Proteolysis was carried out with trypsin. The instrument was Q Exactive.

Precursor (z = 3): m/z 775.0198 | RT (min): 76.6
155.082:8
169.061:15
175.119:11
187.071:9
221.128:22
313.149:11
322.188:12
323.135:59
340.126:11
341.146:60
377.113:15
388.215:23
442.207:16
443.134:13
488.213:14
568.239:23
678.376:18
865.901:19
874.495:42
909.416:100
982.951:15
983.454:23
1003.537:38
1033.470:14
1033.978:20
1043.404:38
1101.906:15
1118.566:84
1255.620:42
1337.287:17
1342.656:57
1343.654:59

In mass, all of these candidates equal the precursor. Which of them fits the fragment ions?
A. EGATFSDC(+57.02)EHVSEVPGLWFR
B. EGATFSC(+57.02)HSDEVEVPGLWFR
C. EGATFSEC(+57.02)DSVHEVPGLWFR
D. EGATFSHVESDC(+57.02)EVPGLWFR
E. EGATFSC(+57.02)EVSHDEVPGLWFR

Pick E, EGATFSC(+57.02)EVSHDEVPGLWFR. b and y ions with a match: 11 for A, 11 for B, 11 for C, 11 for D and 14 for E.

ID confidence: 99%
Peaks accounted for: {"y15^2": 909.416, "y9": 1118.566, "b4-H2O": 341.146, "y11+i": 1343.654, "y11": 1342.656, "y10": 1255.620, "y7": 874.495, "y8": 1003.537, "y6^2": 388.215, "y16^2+i": 983.454, "y17^2+i": 1033.978, "y14^2": 865.901, "y5": 678.376, "b2-H2O": 169.061, "y16^2": 982.951, "int. SC(+57.02)E": 377.113, "y17^2": 1033.470, "b5-H2O": 488.213, "y2": 322.188, "int. SHD": 340.126, "y1": 175.119, "b2": 187.071, "int. PG": 155.082}